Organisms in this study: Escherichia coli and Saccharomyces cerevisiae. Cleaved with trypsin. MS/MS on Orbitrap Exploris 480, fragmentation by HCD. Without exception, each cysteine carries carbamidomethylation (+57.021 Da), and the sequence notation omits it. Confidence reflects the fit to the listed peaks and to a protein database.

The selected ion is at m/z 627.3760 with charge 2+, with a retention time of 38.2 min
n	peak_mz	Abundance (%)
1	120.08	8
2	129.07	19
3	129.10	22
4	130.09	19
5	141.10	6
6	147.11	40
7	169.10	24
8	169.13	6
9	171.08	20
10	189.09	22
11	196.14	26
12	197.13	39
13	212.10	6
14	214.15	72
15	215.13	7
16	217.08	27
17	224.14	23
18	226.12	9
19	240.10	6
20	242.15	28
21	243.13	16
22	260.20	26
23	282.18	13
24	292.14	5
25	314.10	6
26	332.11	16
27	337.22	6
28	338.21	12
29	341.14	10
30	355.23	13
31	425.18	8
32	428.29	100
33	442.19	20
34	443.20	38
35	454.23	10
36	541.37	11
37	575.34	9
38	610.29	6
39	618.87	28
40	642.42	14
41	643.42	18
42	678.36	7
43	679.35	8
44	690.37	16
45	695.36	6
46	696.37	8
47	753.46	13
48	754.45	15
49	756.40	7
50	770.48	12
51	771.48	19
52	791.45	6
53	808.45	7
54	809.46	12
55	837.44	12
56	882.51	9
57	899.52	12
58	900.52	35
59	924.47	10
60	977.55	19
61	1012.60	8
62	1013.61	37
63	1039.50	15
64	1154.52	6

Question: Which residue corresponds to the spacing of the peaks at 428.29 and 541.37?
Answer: The residue matching the gap of 113.08 is leucine or isoleucine (L/I), residue mass 113.08.

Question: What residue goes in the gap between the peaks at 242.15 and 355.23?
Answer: The interval measures 113.08 and matches leucine or isoleucine (L/I), residue mass 113.08.

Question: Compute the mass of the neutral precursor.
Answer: 1252.737 Da, obtained as 2 × (m/z − 1.00728).

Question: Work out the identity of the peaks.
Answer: y1 at 147.11 | y2 at 260.20 | y4 at 428.29 | y5 at 541.37 | y6 at 642.42 | y7 at 770.48 | y8 at 899.52 | y9 at 1012.60 | b2 at 242.15 | b3 at 355.23 | y1-H2O at 129.10 | y1-NH3 at 130.09 | y7-NH3 at 753.46 | b2-H2O at 224.14 | b3-H2O at 337.22 | b3-NH3 at 338.21 | b7-H2O at 808.45 | a2 at 214.15 | PA-CO internal at 141.10 | PA internal at 169.10 | LPA internal at 282.18

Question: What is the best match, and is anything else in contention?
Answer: QLLEQTLPAIK
Est. probability: 0.99